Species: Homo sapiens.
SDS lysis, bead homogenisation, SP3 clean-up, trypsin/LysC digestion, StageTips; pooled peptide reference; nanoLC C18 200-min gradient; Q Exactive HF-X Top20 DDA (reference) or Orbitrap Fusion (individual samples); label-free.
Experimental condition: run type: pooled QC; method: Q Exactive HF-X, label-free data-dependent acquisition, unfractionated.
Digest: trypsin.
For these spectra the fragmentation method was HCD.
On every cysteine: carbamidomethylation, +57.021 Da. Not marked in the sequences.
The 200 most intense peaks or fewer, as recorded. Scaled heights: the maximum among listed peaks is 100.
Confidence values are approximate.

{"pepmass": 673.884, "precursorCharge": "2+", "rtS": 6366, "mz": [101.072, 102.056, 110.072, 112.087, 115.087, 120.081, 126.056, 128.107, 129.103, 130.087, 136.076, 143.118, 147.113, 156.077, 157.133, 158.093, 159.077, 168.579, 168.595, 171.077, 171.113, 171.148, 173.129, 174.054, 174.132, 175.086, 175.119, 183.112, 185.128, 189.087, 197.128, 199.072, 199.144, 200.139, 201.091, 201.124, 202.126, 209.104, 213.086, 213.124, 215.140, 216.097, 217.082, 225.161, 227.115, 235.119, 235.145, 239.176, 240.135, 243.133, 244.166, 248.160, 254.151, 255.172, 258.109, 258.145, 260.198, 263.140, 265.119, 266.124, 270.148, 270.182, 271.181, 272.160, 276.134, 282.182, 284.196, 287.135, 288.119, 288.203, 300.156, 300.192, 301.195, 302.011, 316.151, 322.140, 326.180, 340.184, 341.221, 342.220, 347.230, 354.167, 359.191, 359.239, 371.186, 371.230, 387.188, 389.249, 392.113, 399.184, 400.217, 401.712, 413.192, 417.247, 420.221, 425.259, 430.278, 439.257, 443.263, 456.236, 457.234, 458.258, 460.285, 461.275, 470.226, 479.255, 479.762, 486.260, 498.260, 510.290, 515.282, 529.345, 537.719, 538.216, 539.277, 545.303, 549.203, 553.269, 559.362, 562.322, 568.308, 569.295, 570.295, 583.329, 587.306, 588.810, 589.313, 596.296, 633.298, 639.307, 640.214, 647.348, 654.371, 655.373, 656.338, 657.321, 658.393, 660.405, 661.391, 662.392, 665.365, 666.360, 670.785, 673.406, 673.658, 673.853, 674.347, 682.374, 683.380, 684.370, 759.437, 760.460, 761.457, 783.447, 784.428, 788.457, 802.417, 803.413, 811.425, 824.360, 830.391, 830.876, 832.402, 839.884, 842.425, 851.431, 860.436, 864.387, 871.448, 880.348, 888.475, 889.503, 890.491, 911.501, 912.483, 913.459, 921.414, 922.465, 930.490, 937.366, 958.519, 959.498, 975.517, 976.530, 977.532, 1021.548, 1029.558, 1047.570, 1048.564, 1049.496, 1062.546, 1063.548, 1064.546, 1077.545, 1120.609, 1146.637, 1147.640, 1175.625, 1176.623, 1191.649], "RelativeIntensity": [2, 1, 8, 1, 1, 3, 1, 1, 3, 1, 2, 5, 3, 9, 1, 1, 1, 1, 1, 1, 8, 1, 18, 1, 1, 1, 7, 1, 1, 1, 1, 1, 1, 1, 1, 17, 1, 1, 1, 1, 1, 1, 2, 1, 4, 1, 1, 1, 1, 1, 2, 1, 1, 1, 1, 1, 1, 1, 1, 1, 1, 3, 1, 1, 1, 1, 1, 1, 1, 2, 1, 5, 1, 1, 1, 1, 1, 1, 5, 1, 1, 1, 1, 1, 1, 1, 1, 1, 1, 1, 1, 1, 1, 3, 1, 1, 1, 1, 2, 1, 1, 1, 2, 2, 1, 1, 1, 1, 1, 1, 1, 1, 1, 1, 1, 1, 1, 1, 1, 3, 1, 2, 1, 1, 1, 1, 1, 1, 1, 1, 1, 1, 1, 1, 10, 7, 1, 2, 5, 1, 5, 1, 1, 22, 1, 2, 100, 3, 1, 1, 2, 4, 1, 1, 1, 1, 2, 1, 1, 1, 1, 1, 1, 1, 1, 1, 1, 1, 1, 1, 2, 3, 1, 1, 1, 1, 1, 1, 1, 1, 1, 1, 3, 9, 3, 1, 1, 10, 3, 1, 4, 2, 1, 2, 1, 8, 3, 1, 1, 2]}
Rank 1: TVVASEVVTNSLK, confident, 99%
Mods: none | Elemental formula: C58H103N15O21 | Monoisotopic mass: 1345.7453 Da | Intensity explained: 27% | Cleavages seen: 11 of 12 | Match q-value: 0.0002 | Species: Homo sapiens | Observed mass: 1345.753 Da | Order not shown by the fragments: T1-V2
Labelled peaks: a2+ at 173.129, b2+ at 201.124, y10+ at 1047.570, y9+ at 976.530, y11+ at 1146.637, b3+ at 300.192, p-NH3++ at 665.365, y6+ at 661.391, y7+ at 760.460, y1-H2O+ at 129.103, internal VVA at 270.182, y1+ at 147.113, y5+ at 562.322, y8+ at 889.503, y11+ isotope at 1147.640, y9+ isotope at 977.532, y4-H2O+ at 443.263, b6-H2O+ at 569.295, y4+ at 461.275, b4+ at 371.230, y1-NH3+ at 130.087, b2+ isotope at 202.126, E immonium at 102.056, internal SEV at 316.151, internal VAS at 258.145, y6+ isotope at 662.392, y9-H2O+ at 958.519, a2+ isotope at 174.132, y10-H2O+ at 1029.558, y3+ at 347.230, internal VASE at 387.188, internal VAS-H2O at 240.135, b2-H2O+ at 183.112, b3-H2O+ at 282.182, b5+ at 458.258, internal ASE at 288.119, b3+ isotope at 301.195, y9-NH3+ at 959.498, b6+ at 587.306, y7+ isotope at 761.457, y2+ at 260.198, y10-H2O++ at 515.282, b6-H2O+ isotope at 570.295